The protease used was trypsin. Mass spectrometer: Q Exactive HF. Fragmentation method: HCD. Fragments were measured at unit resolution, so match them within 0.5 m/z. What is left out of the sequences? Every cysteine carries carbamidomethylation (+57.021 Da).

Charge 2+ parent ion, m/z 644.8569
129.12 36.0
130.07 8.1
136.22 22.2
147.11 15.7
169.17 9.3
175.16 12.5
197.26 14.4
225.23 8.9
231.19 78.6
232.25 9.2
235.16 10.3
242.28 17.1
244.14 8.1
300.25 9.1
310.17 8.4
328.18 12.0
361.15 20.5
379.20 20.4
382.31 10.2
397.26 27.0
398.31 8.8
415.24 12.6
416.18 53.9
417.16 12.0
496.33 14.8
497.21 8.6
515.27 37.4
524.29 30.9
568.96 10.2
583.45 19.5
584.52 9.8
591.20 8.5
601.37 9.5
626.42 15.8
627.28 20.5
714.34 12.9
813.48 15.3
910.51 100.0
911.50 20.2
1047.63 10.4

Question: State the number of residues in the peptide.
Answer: Length: 11 residues.

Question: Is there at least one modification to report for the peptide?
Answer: No, there is none to report.

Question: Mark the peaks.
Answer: 910.51 [y(8)] | 515.27 [y(9)-H2O(2+)] | 129.12 [y(1)-H2O] | 524.29 [y(9)(2+)] | 397.26 [y(3)] | 136.22 [imm(Y)] | 379.20 [b(3) or y(3)-H2O] | 911.50 [y(8) isotope] | 583.45 [y(5)] | 242.28 [b(2)] | 147.11 [y(1)] | 813.48 [y(7)] | 496.33 [y(4)] | 714.34 [y(6)] | 1047.63 [y(9)] | 584.52 [y(5) isotope] | 225.23 [b(2)-NH3] | 398.31 [y(3) isotope] | 310.17 [y(2)]

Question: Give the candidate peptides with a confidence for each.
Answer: LKHPVMSVSYK (99%)